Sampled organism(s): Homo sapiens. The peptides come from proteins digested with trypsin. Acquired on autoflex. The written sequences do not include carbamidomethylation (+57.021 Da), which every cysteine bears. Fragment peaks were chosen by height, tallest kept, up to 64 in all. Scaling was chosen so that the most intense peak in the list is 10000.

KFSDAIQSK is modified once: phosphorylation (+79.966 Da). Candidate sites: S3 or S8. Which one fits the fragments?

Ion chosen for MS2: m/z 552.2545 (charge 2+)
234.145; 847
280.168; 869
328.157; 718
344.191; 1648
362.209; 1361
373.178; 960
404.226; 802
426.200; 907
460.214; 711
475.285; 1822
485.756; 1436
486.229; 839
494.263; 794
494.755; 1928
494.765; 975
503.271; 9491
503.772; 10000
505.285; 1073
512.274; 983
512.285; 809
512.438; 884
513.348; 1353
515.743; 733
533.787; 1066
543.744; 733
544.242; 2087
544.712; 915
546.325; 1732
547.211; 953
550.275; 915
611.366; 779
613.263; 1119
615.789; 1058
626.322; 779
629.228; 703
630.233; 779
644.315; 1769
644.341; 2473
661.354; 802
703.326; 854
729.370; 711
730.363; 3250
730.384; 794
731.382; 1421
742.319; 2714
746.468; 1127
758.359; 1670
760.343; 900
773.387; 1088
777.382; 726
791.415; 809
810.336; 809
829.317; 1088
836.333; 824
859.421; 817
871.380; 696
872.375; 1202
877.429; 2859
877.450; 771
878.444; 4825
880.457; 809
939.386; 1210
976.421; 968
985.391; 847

Evidence: y4 at 475.285, y5 at 546.325 and b6 at 742.319. Fits S3. Does not fit S8. The modification sits at S3, so the peptide is KFS[+79.9663]DAIQSK.

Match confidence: firm
Interpreted peaks: [(234.145, "y2"), (344.191, "y3-H2O"), (362.209, "y3"), (460.214, "b4-H3PO4"), (475.285, "y4"), (503.271, "precursor-H3PO4++"), (503.772, "precursor-H3PO4++ 13C"), (543.744, "precursor-NH3++"), (546.325, "y5"), (629.228, "b5"), (644.315, "y6-NH3"), (644.341, "b6-H3PO4"), (661.354, "y6"), (730.363, "y7-H3PO4"), (742.319, "b6"), (810.336, "y7-H2O"), (859.421, "b8-H3PO4"), (877.450, "y8-H3PO4"), (939.386, "b8-H2O")]